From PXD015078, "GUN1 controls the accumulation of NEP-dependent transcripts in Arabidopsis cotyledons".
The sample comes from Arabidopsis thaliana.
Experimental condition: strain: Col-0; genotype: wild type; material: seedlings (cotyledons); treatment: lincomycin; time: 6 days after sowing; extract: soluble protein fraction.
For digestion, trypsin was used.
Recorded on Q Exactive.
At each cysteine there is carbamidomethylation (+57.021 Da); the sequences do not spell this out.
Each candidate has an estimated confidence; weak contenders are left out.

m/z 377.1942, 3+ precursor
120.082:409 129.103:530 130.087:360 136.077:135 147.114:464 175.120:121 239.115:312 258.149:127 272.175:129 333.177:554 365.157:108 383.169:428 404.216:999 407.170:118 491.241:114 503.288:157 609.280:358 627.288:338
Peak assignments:
- 147.11: y1
- 333.18: y3
- 404.22: y4
- 503.29: y5
- 239.12: b2
- 383.17: b4
- 627.29: b6
- 129.10: y1-H2O
- 130.09: y1-NH3
- 258.15: y2-H2O
- 365.16: b4-H2O
- 609.28: b6-H2O
- 120.08: immonium F
Peptide: THSGPFVAGEK, 0.99
Molecular formula: C50H76N14O16; Matched intensity: 89%; Measured neutral mass: 1128.561 Da; Stretches of unproven order: T1-H2, S3-G4, P5-F6, G9-E10